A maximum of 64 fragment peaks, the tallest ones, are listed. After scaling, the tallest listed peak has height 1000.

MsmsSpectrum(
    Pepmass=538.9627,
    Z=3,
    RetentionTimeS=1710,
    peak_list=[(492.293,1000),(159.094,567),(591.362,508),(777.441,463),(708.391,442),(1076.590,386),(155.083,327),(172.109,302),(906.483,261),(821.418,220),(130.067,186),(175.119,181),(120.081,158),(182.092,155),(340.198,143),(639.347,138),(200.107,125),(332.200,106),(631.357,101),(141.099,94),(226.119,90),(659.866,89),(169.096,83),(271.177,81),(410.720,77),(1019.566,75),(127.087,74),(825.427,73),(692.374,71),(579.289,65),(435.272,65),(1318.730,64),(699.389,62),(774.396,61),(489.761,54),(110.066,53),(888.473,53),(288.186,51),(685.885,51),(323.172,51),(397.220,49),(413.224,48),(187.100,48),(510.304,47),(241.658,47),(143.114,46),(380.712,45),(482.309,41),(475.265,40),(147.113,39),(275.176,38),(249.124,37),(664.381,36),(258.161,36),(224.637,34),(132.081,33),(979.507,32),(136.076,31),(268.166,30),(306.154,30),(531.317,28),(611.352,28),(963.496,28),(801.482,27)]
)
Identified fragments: 120.08 imm. F, 127.09 internal PG-CO, 155.08 internal PG, 159.09 imm. W, 169.10 internal AP, 172.11 a2, 175.12 y1, 182.09 b2-H2O, 226.12 internal APG, 271.18 y2-NH3, 340.20 internal PGK[Carbamidomethyl], 380.71 y6-NH3^2, 397.22 internal PGK[Carbamidomethyl]G, 410.72 b8-H2O^2, 435.27 y3, 475.27 y4-NH3, 492.29 y4, 510.30 internal PGK[Carbamidomethyl]GL, 579.29 b6-NH3, 591.36 y5, 631.36 y10^2, 639.35 internal PGK[Carbamidomethyl]GLE, 659.87 y11^2, 692.37 b7-NH3, 699.39 y12-H2O^2, 708.39 y12^2, 777.44 y6, 821.42 b8-NH3, 888.47 y7-H2O, 906.48 y7, 1019.57 y8, 1076.59 y9, 1318.73 y11
Best hit: QAPGK[Carbamidomethyl]GLEWVGFIR, probability 90%
Intensity explained: 80%
Species: Homo sapiens
Residues the ladder does not order: Q1-A2, F12-I13

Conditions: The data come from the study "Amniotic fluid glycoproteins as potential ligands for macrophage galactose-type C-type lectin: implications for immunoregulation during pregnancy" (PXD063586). This one is from Homo sapiens. Sample details: material: amniotic fluid. Protease for the digest: trypsin. Instrument | Orbitrap Exploris 480.